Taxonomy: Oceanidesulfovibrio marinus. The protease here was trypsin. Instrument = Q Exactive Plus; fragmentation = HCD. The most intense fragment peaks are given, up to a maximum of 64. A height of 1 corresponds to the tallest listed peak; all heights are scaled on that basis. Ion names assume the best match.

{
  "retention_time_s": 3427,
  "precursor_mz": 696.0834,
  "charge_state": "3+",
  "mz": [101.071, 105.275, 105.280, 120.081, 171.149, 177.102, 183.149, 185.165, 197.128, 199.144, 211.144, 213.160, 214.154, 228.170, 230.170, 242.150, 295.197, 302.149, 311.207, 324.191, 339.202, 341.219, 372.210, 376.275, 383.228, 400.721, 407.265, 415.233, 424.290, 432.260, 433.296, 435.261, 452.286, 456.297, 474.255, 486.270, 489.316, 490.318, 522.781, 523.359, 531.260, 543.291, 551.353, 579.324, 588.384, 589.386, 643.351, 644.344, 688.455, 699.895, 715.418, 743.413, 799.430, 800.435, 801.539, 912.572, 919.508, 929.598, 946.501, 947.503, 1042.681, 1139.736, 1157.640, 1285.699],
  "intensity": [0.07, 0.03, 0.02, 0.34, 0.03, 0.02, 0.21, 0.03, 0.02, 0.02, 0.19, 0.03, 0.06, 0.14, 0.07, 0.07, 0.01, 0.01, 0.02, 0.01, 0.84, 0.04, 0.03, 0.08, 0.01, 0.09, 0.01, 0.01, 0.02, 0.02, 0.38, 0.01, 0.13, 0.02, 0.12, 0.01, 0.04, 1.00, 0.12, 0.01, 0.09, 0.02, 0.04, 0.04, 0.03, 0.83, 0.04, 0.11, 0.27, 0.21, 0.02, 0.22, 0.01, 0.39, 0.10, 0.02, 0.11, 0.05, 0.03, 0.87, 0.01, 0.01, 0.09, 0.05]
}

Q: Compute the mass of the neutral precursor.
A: 2085.228 Da. Working: subtract the proton mass 1.00728 from the m/z, then multiply by 3.

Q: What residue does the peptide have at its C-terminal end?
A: That is lysine (K).

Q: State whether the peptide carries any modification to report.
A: Yes, this peptide has a TMT 6/10/11-plex tag on the N-terminus and a TMT 6/10/11-plex tag on K16.

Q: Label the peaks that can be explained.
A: 376.275 y1 | 433.296 y2 | 490.318 y3 | 589.386 y4 | 295.197 y4++ | 688.455 y5 | 801.539 y6 | 929.598 y7 | 1042.681 y8 | 1139.736 y9 | 531.260 b3 | 644.344 b4 | 743.413 b5 | 800.435 b6 | 947.503 b7 | 1157.640 b9 | 1285.699 b10 | 912.572 y7-NH3 | 715.418 a5 | 919.508 a7 | 171.149 int VV-CO | 183.149 int PI-CO | 185.165 int LV-CO | 199.144 int VV | 211.144 int PI | 213.160 int LV | 214.154 int IQ-CO | 242.150 int IQ | 302.149 int GFP | 339.202 int PIQ | 341.219 int QLV | 415.233 int GFPI | 452.286 int PIQL | 486.270 int FPIQ | 551.353 int PIQLV | 101.071 imm. Q | 120.081 imm. F | 230.170 intact tag

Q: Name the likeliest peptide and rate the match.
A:
- (tmt)-DADLVGFPIQLVVGGK(tmt) [99%]

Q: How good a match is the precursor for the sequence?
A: Using the theoretical m/z of 696.0819, one obtains an error of +2.1 ppm.

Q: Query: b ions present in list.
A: b3, b4, b5, b6, b7, b9 and b10.

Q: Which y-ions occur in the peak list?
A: y1, y2, y3, y4, y5, y6, y7, y8 and y9.

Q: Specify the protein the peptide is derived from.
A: Proline--tRNA ligase (proS, A0A6P1ZGF5), residues 519 to 534.